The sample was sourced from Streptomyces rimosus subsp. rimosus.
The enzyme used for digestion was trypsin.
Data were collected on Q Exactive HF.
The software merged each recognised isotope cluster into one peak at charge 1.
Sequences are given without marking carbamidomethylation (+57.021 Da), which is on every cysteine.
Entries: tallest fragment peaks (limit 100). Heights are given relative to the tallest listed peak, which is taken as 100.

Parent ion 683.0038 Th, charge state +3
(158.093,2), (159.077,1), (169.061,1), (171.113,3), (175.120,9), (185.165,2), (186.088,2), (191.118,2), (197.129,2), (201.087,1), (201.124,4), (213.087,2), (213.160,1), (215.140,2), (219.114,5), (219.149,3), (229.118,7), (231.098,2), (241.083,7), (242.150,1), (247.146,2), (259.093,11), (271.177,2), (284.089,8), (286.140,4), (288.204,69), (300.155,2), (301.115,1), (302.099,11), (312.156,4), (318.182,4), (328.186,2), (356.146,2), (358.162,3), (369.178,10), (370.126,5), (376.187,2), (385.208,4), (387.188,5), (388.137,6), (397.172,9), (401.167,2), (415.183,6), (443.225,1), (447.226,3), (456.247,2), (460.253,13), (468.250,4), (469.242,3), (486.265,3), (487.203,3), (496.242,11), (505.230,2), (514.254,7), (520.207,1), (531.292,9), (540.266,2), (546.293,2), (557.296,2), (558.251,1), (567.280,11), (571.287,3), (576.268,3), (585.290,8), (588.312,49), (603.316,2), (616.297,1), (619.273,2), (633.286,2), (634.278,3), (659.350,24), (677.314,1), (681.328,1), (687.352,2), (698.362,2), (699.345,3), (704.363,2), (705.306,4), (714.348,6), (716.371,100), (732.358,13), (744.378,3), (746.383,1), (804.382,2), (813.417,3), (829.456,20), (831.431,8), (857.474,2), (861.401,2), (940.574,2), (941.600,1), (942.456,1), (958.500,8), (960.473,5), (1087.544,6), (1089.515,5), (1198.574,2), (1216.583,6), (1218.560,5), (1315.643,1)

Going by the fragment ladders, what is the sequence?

Precursor m/z 683.0038 at 3+ works out to 2045.990 Da neutral mass.

y series read C-terminus first; origin at water plus a proton (19.018):
y1 175.120: +156.102 = R
y2 288.204: +113.084 = L/I
y4 460.253: +172.049 = a gap that may be D + G (this step gives no order)
y5 531.292: +71.039 = A
y6 588.312: +57.020 = G
y7 659.350: +71.038 = A
y8 716.371: +57.021 = G
y9 829.456: +113.085 = L/I
y10 958.500: +129.044 = E
y11 1087.544: +129.044 = E
y12 1216.583: +129.039 = E
y13 1315.643: +99.060 = V
From: last y ion; to: whole peptide (MH+); difference: 731.35 = a gap, left open

b ions read from the N-terminal end; the starting point is a proton (1.007):
b ion 302.099: +301.092 = a gap that may be D + W (this step gives no order)
b ion 415.183: +113.084 = L/I
b ion 514.254: +99.071 = V
b ion 585.290: +71.036 = A
b ion 732.358: +147.068 = F
b ion 831.431: +99.073 = V
b ion 960.473: +129.042 = E
b ion 1089.515: +129.042 = E
b ion 1218.560: +129.045 = E

These steps get as far as [301.092 Da]LVAFVEEELGAGA[172.049 Da]LR, leaving the gaps open. Read L as L or I.

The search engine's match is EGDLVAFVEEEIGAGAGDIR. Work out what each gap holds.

EGD accounts for the 301.092 gap (calc. 301.091).
GD accounts for the 172.049 gap (calc. 172.048).
Peptide mass: 2045.991 Da (calculated).

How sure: 99%
Peak annotations: 158.093 [y1-NH3] | 159.077 [a2] | 169.061 [b2-H2O] | 171.113 [internal VA] | 175.120 [y1] | 185.165 [internal LV-CO] | 186.088 [internal GAG] | 191.118 [internal AF-CO] | 201.124 [internal DL-CO] | 213.160 [internal LV] | 219.114 [internal AF] | 219.149 [internal FV-CO] | 229.118 [internal DL] | 231.098 [internal EE-CO] | 241.083 [internal EE-H2O] | 242.150 [internal IGA] | 247.146 [internal FV] | 259.093 [internal EE] | 271.177 [y2-NH3] | 284.089 [b3-H2O] | 286.140 [internal GDL] | 288.204 [y2] | 300.155 [internal EIG] | 301.115 [internal GAGD] | 302.099 [b3] | 318.182 [internal VAF] | 328.186 [internal DLV] | 358.162 [internal VEE] | 370.126 [internal EEE-H2O] | 376.187 [internal FVE] | 385.208 [internal GDLV] | 387.188 [a4] | 388.137 [internal EEE] | 397.172 [b4-H2O] | 415.183 [b4] | 443.225 [y4-NH3] | 447.226 [internal AFVE] | 460.253 [y4] | 487.203 [internal VEEE] | 496.242 [b5-H2O] | 505.230 [internal FVEE] | 514.254 [b5] | 531.292 [y5] | 557.296 [a6] | 567.280 [b6-H2O] | 571.287 [y6-NH3] | 585.290 [b6] | 588.312 [y6] | 659.350 [y7] | 698.362 [y8-H2O] | 699.345 [y8-NH3] | 704.363 [a7] | 714.348 [b7-H2O] | 716.371 [y8] | 732.358 [b7] | 813.417 [b8-H2O] | 829.456 [y9] | 831.431 [b8] | 942.456 [b9-H2O] | 958.500 [y10] | 960.473 [b9] | 1087.544 [y11] | 1089.515 [b10] | 1198.574 [y12-H2O] | 1216.583 [y12] | 1218.560 [b11] | 1315.643 [y13]